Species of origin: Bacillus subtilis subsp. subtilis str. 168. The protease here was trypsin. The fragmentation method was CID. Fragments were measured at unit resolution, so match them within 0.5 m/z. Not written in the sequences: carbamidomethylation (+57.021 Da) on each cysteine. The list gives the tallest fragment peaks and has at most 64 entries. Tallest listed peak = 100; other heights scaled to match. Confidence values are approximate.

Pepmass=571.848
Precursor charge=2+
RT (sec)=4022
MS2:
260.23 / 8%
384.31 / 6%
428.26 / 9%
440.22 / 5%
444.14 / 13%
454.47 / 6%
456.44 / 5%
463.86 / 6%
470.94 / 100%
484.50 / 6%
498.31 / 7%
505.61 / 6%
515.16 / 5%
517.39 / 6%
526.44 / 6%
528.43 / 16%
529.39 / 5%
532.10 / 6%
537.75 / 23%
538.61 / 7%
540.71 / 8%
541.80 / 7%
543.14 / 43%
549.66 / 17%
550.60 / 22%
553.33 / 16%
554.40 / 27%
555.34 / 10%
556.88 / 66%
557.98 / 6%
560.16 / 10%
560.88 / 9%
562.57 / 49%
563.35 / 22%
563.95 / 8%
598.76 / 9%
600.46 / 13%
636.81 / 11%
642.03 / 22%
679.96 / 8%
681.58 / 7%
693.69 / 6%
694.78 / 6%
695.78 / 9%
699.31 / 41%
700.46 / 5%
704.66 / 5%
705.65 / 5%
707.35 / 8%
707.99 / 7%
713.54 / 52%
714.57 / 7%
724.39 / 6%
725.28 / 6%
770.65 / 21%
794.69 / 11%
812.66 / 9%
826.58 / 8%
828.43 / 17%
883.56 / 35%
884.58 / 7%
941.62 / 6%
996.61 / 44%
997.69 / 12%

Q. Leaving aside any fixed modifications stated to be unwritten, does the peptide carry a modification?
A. Nope.

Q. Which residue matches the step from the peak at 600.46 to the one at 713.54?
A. Spacing 113.08 -> leucine or isoleucine (L/I), residue mass 113.08.

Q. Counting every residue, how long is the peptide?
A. Residues: 10.

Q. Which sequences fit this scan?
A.
* SDNIIRLAIK - 99%

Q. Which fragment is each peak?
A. 260.23 y2, 470.94 y8²⁺, 528.43 y9²⁺, 562.57 prec-H2O²⁺, 600.46 y5, 699.31 b6, 700.46 b6+i, 713.54 y6, 714.57 y6+i, 826.58 y7, 883.56 b8, 884.58 b8+i, 996.61 b9, 997.69 b9+i

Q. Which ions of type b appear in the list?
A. b6, b8 and b9.

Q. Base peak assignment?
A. The signal at m/z 470.94 corresponds to y8²⁺, namely the last 8 residues (NIIRLAIK), charge 2+.

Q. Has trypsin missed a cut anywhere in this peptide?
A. 1: after R6.

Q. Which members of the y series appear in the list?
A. y2, y5, y6, y7, y8 and y9.